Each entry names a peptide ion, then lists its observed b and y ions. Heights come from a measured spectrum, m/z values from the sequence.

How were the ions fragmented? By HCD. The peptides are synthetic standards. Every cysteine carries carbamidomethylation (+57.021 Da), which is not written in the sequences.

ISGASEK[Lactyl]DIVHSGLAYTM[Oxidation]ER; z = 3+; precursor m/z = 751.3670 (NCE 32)
175.119	11	y1
201.123	100	b2
258.145	5	b3
304.162	1	y2
329.182	1	b4
358.158	1	y5 2+
416.214	1	b5
450.218	1	y7 2+
451.197	1	y3
487.245	1	b9 2+
522.245	2	y9 2+
590.774	3	y10 2+
605.309	1	b11 2+
640.309	1	y11 2+
715.308	2	y5
745.373	1	b7
754.364	3	y13 2+
786.345	2	y6
854.422	4	y14 2+
860.400	1	b8
901.452	1	b17 2+
918.943	1	y15 2+
956.451	3	y8
962.459	8	y16 2+
973.484	1	b9
997.978	1	y17 2+
1026.489	6	y18 2+
1043.483	11	y9
1070.005	6	y19 2+
1072.552	1	b10
1180.542	4	y10
1209.611	1	b11
1279.610	1	y11
1392.694	1	y12
1507.721	1	y13
1537.786	1	b15

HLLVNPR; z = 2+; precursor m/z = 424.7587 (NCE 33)
175.119	39	y1
251.150	54	b2
272.172	12	y2
364.234	7	b3
485.283	23	y4
598.367	100	y5
711.451	77	y6

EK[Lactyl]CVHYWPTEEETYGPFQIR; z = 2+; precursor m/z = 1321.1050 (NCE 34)
175.119	31	y1
288.203	10	y2
330.166	14	b2
660.383	8	y5
717.404	14	y6
981.515	16	y8
1026.976	8	y16 2+
1110.558	8	y9
1239.600	19	y10
1566.743	100	y13
1752.823	33	y14
1915.886	20	y15

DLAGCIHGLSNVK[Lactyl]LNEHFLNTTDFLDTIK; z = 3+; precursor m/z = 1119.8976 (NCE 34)
147.113	100	y1
229.118	93	b2
260.197	52	y2
300.155	53	b3
357.177	44	b4
361.245	92	y3
476.271	83	y4
589.356	41	y5
736.424	71	y6
782.904	26	y13 2+
824.372	88	b8
851.451	22	y7
952.499	62	y8
960.989	8	y16 2+
965.976	47	b17 2+
1024.488	20	b10
1053.546	43	y9
1061.047	8	y17 2+
1167.589	69	y10
1167.602	69	y19 2+
1211.118	12	y20 2+
1267.661	15	y21 2+
1280.673	86	y11
1296.171	32	y22 2+
1364.701	33	y23 2+
1427.742	66	y12
1564.801	36	y13
1807.886	17	y15

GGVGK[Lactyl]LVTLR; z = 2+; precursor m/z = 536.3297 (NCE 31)
115.050	4	b2
175.119	46	y1
214.119	27	b3
271.140	15	b4
288.203	19	y2
342.208	1	b7 2+
389.251	52	y3
401.263	18	y6 2+
429.774	1	y7 2+
471.256	20	b5
479.308	1	y8 2+
488.319	71	y4
507.819	1	y9 2+
584.340	7	b6
601.403	91	y5
683.409	4	b7
784.456	5	b8
801.519	32	y6
858.541	100	y7
897.540	1	b9
957.609	2	y8

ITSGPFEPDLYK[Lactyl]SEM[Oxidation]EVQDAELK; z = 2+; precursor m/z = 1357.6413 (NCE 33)
147.113	47	y1
215.139	17	b2
260.197	100	y2
359.193	11	b4
389.239	17	y3
460.277	58	y4
575.304	61	y5
603.314	15	b6
703.362	80	y6
732.356	44	b7
802.430	52	y7
931.473	32	y8
991.967	19	y16 2+
1057.520	24	b10
1078.509	29	y9
1207.551	46	y10
1294.583	86	y11
1494.699	40	y12
1657.763	22	y13
1770.847	16	y14
1982.926	45	y16

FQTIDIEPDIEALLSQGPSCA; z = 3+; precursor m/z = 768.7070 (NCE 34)
250.086	100	y2
276.134	72	b2
337.118	15	y3
377.182	28	b3
434.170	73	y4
490.266	12	b4
491.192	92	y5
605.293	25	b5
619.250	13	y6
706.282	29	y7
718.377	30	b6
819.367	7	y8
847.420	40	b7
1059.499	42	b9
1172.583	14	b10
1372.663	12	b12

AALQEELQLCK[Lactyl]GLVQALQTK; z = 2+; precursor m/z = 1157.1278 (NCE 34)
147.113	48	y1
248.160	65	y2
256.166	57	b3
376.219	58	y3
384.224	38	b4
489.303	81	y4
513.267	20	b5
560.340	86	y5
642.309	71	b6
688.399	100	y6
755.393	39	b7
787.467	64	y7
883.452	33	b8
957.573	82	y9
1157.689	94	y10

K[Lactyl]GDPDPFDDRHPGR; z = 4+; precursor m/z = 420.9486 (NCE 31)
165.100	18	y3 2+
175.119	50	y1
232.140	8	y2
233.630	3	y4 2+
246.465	3	y6 3+
258.145	20	b2
311.680	10	y5 2+
329.193	13	y3
333.830	3	y8 3+
341.656	1	b6 2+
366.181	50	y9 3+
369.194	44	y6 2+
373.172	67	b3
426.707	60	y7 2+
436.874	2	y11 3+
466.252	15	y4
470.225	25	b4
500.241	46	y8 2+
548.768	100	y9 2+
585.251	26	b5
606.281	20	y10 2+
608.267	2	b10 2+
654.808	1	y11 2+
682.304	2	b6
725.323	1	b12 2+
852.407	1	y7
944.400	2	b8

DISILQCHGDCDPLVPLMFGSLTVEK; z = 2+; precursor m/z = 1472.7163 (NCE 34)
147.113	9	y1
229.118	14	b2
276.155	15	y2
316.150	16	b3
375.224	9	y3
429.234	11	b4
476.271	22	y4
542.318	12	b5
589.356	6	y5
670.377	6	b6
676.388	7	y6
733.409	18	y7
830.408	11	b7
880.477	14	y8
967.461	10	b17 2+
967.467	10	b8
1011.518	18	y9
1024.488	6	b9
1139.515	12	b10
1221.655	100	y11
1320.723	6	y12
1414.573	65	b12
1530.860	15	y14
1624.709	22	b14
1723.778	36	b15

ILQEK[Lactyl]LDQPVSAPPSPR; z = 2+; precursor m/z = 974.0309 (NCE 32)
175.119	11	y1
227.175	11	b2
272.172	20	y2
355.234	8	b3
359.204	1	y3
456.257	7	y4
484.277	6	b4
518.283	4	y10 2+
553.309	100	y5
624.346	10	y6
632.338	2	y12 2+
684.393	13	b5
711.378	19	y7
810.447	3	y8
907.500	42	y9
912.504	1	b7
1035.558	8	y10
1040.562	8	b8
1150.585	25	y11
1263.669	8	y12
1463.785	2	y13

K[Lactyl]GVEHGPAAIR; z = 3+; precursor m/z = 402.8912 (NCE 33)
175.119	54	y1
258.145	18	b2
264.169	12	y5 2+
288.203	10	y2
312.161	13	b5 2+
340.672	5	b6 2+
357.213	28	b3
359.240	16	y3
361.209	33	y7 2+
425.730	5	y8 2+
430.277	36	y4
475.264	3	y9 2+
486.256	16	b4
503.775	13	y10 2+
527.330	56	y5
584.352	100	y6
623.315	1	b5
680.336	4	b6
721.410	18	y7
850.453	8	y8